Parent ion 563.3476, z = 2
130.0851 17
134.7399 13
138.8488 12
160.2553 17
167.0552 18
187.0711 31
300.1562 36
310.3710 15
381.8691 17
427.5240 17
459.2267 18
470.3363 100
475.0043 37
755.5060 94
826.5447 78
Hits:
#1 DALATALPLLK [0.50]
#2 DALATALPILK [0.40]
Measured neutral mass: 1124.681 Da
Peak identities for the first candidate: 130.0851 is y1-NH3, 187.0711 is b2, 300.1562 is b3, 470.3363 is y4, 755.5060 is y7, 826.5447 is y8

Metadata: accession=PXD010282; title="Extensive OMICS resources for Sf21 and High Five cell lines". The study's record names Spodoptera frugiperda and Trichoplusia ni. The sample: strain: High Five; material: cells; extract: tryptic peptides, high pH reversed-phase prefractionated; method: MaxQuant Andromeda peak list, HCD FTMS. The proteins were cleaved with trypsin. Charge deconvolution was applied to those fragments whose charge was readable.